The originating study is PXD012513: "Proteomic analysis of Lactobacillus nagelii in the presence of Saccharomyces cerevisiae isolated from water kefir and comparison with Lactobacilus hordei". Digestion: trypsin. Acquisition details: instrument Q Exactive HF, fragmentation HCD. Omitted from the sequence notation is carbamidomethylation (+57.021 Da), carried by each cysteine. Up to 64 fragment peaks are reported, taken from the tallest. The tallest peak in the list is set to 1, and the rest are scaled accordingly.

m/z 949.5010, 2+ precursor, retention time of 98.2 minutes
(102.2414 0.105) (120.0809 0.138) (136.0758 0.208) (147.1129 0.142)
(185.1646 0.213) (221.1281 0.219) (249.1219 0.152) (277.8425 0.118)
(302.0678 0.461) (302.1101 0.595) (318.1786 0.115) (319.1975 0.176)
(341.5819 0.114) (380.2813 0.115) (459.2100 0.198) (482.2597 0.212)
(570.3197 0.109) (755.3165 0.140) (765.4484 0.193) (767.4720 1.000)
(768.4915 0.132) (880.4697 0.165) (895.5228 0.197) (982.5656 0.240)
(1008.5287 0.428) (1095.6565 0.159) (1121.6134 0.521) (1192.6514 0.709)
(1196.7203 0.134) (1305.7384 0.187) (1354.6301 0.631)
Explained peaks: 147.1129 (y1 +K), 319.1975 (y3 +TA), 482.2597 (y4 +Y), 765.4484 (y7 +GLL), 880.4697 (y8 +D), 1008.5287 (y9 +Q), 1121.6134 (y10 +L), 1192.6514 (y11 +A), 1305.7384 (y12 +L), 249.1219 (b2 +TF), 221.1281 (a2), 120.0809 (immonium F), 136.0758 (immonium Y)
Hits:
1. TFDQTLALQDGLLYTAK [almost certain]
Elemental formula: C86H136N20O28 | Calculated mass: 1896.9833 Da | Error: +2.2 ppm | Stretches of unproven order: T1-F2, D3-T5, G11-L13, T15-A16